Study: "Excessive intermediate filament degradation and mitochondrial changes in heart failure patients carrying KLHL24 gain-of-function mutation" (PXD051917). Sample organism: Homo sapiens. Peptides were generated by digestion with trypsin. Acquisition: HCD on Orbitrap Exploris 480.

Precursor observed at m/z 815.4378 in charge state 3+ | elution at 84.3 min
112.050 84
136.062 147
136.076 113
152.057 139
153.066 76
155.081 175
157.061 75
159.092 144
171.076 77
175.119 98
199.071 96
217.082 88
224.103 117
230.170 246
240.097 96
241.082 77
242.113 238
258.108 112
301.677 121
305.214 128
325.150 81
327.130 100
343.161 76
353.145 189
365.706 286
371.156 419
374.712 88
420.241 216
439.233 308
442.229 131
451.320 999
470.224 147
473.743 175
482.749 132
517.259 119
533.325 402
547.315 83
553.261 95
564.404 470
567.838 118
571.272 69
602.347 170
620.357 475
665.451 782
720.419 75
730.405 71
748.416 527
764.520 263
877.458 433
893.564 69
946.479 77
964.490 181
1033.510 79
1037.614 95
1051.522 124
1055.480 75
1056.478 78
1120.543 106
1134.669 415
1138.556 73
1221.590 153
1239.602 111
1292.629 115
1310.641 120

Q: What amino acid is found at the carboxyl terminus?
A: The residue is lysine (K).

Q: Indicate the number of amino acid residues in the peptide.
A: 18 residues.

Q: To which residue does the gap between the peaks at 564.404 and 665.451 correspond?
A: Difference 101.047, in line with threonine (T) (residue mass 101.048).

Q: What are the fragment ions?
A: y1 at 451.320, y2 at 564.404, y3 at 665.451, y4 at 764.520, y5 at 893.564, y7 at 1037.614, y8 at 1134.669, y8^2 at 567.838, b1 at 420.241, b2 at 533.325, b3 at 620.357, b4 at 748.416, b5 at 877.458, b6 at 964.490, b7 at 1051.522, b8 at 1138.556, b9 at 1239.602, b10 at 1310.641, b3-18 at 602.347, b4-18 at 730.405, b6-18 at 946.479, b7-18 at 1033.510, b8-18 at 1120.543, b9-18 at 1221.590, b10-18 at 1292.629, a4 at 720.419, int. PG at 155.081, int. ES-18 at 199.071, int. ES at 217.082, int. PGS-18 at 224.103, int. QE-18 at 240.097, int. PGS at 242.113, int. QE at 258.108, int. PGSE at 371.156, int. PGSEV at 470.224, int. PGSEVT at 571.272, whole tag at 305.214

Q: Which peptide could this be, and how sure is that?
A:
#1 (tmtpro)-DLSQESSSTAPGSEVTIK(tmtpro) | 99%

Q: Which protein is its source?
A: Nuclear receptor coactivator 2 (NCOA2, Q15596), residues 714 to 731.

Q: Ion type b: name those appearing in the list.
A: b1, b2, b3, b4, b5, b6, b7, b8, b9 and b10.